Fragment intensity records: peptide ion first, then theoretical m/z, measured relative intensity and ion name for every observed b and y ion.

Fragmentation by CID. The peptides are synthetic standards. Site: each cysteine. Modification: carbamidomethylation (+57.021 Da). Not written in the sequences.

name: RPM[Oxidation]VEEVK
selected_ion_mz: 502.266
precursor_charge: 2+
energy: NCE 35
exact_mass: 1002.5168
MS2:
147.113/6 = y1
246.181/39 = y2
254.161/7 = b2
375.224/7 = y3
379.679/4 = b6++
424.215/9 = y7++
429.213/2 = b7++
629.308/15 = b5
750.370/4 = y6
758.350/100 = b6
847.423/4 = y7
857.419/52 = b7

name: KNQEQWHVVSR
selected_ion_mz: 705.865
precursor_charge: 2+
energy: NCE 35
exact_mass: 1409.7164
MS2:
243.145/4 = b2
262.151/10 = y2
361.219/21 = y3
460.288/23 = y4
500.246/4 = b4
520.767/3 = y8++
575.294/10 = b9++
584.797/3 = y9++
597.347/39 = y5
618.810/3 = b10++
628.305/5 = b5
641.818/100 = y10++
783.426/31 = y6
814.384/5 = b6
911.485/35 = y7
951.443/12 = b7
1040.527/23 = y8
1050.512/17 = b8
1149.580/13 = b9
1168.586/14 = y9
1236.612/3 = b10
1282.629/10 = y10

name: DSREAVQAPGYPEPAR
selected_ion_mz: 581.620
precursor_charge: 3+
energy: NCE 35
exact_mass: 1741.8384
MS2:
285.156/8 = y5++
343.209/5 = y3
366.687/3 = y6++
393.691/8 = b7++
429.209/43 = b8++
443.725/100 = y8++
472.251/2 = y4
477.736/8 = b9++
479.243/12 = y9++
506.246/9 = b10++
543.272/10 = y10++
559.247/7 = b5
569.304/75 = y5
587.778/9 = b11++
636.304/2 = b12++
658.315/7 = b6
692.846/1 = y13++
700.826/2 = b13++
732.367/7 = y6
770.897/1 = y14++
786.374/11 = b7
789.389/7 = y7
814.413/2 = y15++
857.411/49 = b8
886.442/38 = y8
957.479/4 = y9
1011.485/2 = b10
1174.549/6 = b11

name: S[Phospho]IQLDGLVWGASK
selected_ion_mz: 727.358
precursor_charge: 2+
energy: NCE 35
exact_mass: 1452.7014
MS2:
234.145/11 = y2
281.090/4 = b2
305.182/13 = y3
362.203/37 = y4
409.148/23 = b3
522.232/14 = b4
523.287/1 = y10++
548.283/100 = y5
587.317/41 = y11++
637.259/10 = b5
647.351/47 = y6
694.281/2 = b6
760.435/12 = y7
807.365/10 = b7
817.457/43 = y8
906.433/17 = b8
932.484/56 = y9
1045.568/37 = y10
1092.513/9 = b9
1149.534/3 = b10
1173.626/9 = y11
1220.571/9 = b11
1307.603/3 = b12

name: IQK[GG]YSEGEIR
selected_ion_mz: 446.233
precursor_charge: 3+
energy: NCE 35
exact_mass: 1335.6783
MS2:
175.119/8 = y1
237.637/4 = y4++
242.150/26 = b2
288.203/25 = y2
302.158/8 = y5++
324.179/13 = b4++
345.674/16 = y6++
367.695/14 = b5++
417.246/12 = y3
427.206/49 = y7++
432.217/39 = b6++
460.727/3 = b7++
474.267/100 = y4
484.288/9 = b3
525.249/7 = b8++
548.275/93 = y8++
581.791/1 = b9++
603.310/56 = y5
612.304/32 = y9++
647.351/13 = b4
690.342/20 = y6
734.383/5 = b5
853.405/1 = y7
863.426/2 = b6

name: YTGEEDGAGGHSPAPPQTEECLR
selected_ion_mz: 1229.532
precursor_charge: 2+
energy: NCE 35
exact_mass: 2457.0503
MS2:
448.234/2 = y3
577.276/5 = y4
695.252/3 = b6
706.319/3 = y5
807.367/6 = y6
880.332/1 = b9
882.410/22 = y17++
935.425/2 = y7
937.353/1 = b10
939.924/5 = y18++
1004.445/3 = y19++
1032.478/8 = y8
1068.966/2 = y20++
1074.412/22 = b11
1097.477/9 = y21++
1129.531/100 = y9
1148.001/2 = y22++
1161.444/33 = b12
1200.568/5 = y10
1258.497/2 = b13
1297.620/69 = y11
1329.534/45 = b14
1384.653/35 = y12
1426.587/2 = b15
1521.711/6 = y13
1578.733/4 = y14
1635.754/9 = y15
1651.698/3 = b17
1763.813/10 = y17
1881.789/3 = b19

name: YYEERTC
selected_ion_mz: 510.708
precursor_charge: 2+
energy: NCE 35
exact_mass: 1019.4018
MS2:
179.048/4 = y1
280.096/4 = y2
327.134/34 = b2
429.177/3 = y6++
436.197/8 = y3
456.177/8 = b3
565.240/20 = y4
585.219/3 = b4
694.282/100 = y5
741.320/4 = b5
842.368/7 = b6
857.346/7 = y6

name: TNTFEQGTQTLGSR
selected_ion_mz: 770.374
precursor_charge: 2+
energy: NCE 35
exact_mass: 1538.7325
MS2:
262.151/4 = y2
317.146/7 = b3
319.172/42 = y3
432.257/20 = y4
464.214/7 = b4
533.304/42 = y5
538.770/4 = y10++
593.257/13 = b5
612.304/4 = y11++
661.363/29 = y6
662.828/31 = y12++
721.315/33 = b6
762.410/36 = y7
819.432/100 = y8
879.384/9 = b8
947.490/73 = y9
1007.443/16 = b9
1076.533/56 = y10
1108.491/11 = b10
1221.575/22 = b11
1223.601/22 = y11
1278.596/9 = b12
1324.649/13 = y12
1365.628/7 = b13

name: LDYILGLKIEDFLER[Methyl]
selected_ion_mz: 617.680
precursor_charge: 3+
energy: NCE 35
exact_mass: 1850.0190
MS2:
189.135/3 = y1
229.118/8 = b2
289.668/1 = y4++
318.177/8 = y2
347.182/3 = y5++
392.182/19 = b3
411.703/4 = y6++
431.261/8 = y3
458.779/9 = b8++
468.245/8 = y7++
505.266/29 = b4
515.321/5 = b9++
532.293/30 = y8++
578.330/13 = y4
579.842/10 = b10++
588.835/23 = y9++
637.356/5 = b11++
673.888/100 = y11++
675.371/5 = b6
693.357/18 = y5
710.890/5 = b12++
730.430/25 = y12++
767.432/2 = b13++
788.455/9 = b7
811.961/82 = y13++
822.399/26 = y6
831.953/3 = b14++
869.475/21 = y14++
916.550/7 = b8
935.483/15 = y7
1029.634/4 = b9
1063.578/1 = y8
1158.677/2 = b10